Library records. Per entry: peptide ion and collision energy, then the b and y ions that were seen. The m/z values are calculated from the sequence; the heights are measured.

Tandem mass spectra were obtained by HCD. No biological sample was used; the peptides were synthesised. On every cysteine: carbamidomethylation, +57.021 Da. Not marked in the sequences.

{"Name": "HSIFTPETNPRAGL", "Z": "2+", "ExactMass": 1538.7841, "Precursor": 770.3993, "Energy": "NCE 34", "mz_array": [225.098, 338.182, 477.754, 485.251, 513.314, 586.298, 627.357, 728.405, 857.448, 954.500, 1027.484, 1055.548, 1202.616, 1315.700, 1402.733], "intensity_array": [989, 250, 30, 110, 170, 50, 80, 200, 50, 999, 20, 370, 649, 440, 430], "annotation": ["b2", "b3", "y9^2+", "b4", "y5", "b5", "y6", "y7", "y8", "y9", "b9", "y10", "y11", "y12", "y13"]}

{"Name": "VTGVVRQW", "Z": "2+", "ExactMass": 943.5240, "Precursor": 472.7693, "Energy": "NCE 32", "mz_array": [201.123, 205.097, 258.145, 333.156, 357.213, 423.235, 489.257, 588.325, 612.383, 687.394, 744.415, 845.463], "intensity_array": [170, 290, 60, 20, 20, 10, 80, 340, 20, 90, 999, 480], "annotation": ["b2", "y1", "b3", "y2", "b4", "y7^2+", "y3", "y4", "b6", "y5", "y6", "y7"]}

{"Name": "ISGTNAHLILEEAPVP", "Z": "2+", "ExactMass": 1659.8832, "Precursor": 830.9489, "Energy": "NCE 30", "mz_array": [116.071, 201.123, 215.139, 312.192, 383.229, 454.253, 510.795, 544.273, 559.316, 575.317, 639.838, 675.357, 681.331, 723.883, 773.417, 794.416, 907.500, 1020.584, 1149.626, 1278.669, 1349.706, 1403.753, 1446.759, 1545.827], "intensity_array": [589, 50, 90, 330, 70, 40, 30, 30, 30, 180, 380, 310, 190, 140, 30, 420, 559, 310, 270, 360, 999, 20, 20, 90], "annotation": ["y1", "b2", "y2", "y3", "y4", "b9^2+", "b10^2+", "b6", "y10^2+", "b11^2+", "b12^2+", "b13^2+", "b7", "b14^2+", "b15^2+", "b8", "b9", "b10", "b11", "b12", "b13", "y13", "b14", "b15"]}

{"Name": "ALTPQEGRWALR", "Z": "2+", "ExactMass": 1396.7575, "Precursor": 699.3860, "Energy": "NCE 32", "mz_array": [175.119, 185.128, 286.176, 379.725, 556.802, 607.325, 1223.653], "intensity_array": [999, 799, 200, 400, 999, 400, 400], "annotation": ["y1", "b2", "b3", "y6^2+", "y9^2+", "y10^2+", "b11"]}

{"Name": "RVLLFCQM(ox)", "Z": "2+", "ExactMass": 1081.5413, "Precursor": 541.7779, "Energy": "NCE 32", "mz_array": [166.053, 256.177, 294.112, 315.210, 369.261, 395.226, 454.142, 482.345, 601.211, 629.413, 714.295, 789.444, 917.503], "intensity_array": [639, 70, 200, 40, 280, 20, 250, 779, 90, 999, 20, 509, 370], "annotation": ["y1", "b2", "y2", "b5^2+", "b3", "b6^2+", "y3", "b4", "y4", "b5", "y5", "b6", "b7"]}